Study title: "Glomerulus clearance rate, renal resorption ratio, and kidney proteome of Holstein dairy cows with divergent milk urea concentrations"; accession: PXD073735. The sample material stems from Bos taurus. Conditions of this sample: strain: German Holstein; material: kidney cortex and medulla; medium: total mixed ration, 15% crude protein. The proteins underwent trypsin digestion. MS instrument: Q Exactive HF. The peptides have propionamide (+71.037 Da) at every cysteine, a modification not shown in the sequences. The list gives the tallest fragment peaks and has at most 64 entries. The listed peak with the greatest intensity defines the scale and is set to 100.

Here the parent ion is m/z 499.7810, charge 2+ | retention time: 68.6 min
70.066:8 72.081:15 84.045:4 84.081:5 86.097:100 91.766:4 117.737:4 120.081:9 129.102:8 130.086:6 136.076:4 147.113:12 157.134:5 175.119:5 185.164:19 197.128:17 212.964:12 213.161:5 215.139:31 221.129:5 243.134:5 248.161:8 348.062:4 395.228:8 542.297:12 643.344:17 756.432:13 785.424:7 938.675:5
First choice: EILTFFTK (high)
Chemical formula: C49H75N9O13; Theoretical neutral mass: 997.5484 Da; Precursor mass error: -1.0 ppm; Intensity explained: 67%; Stretches of unproven order: E1-I2
Ions assigned:
70.066 8 ?
72.081 15 ?
84.045 4 imm(E-H2O)
84.081 5 imm(K-NH3)
86.097 100 imm(L/I)
91.766 4 ?
117.737 4 ?
120.081 9 imm(F)
129.102 8 y1-H2O
130.086 6 y1-NH3
136.076 4 ?
147.113 12 y1
157.134 5 ?
175.119 5 ?
185.164 19 ?
197.128 17 ?
212.964 12 ?
213.161 5 ?
215.139 31 a2
221.129 5 ?
243.134 5 b2
248.161 8 y2
348.062 4 ?
395.228 8 y3
542.297 12 y4
643.344 17 y5
756.432 13 y6
785.424 7 ?
938.675 5 ?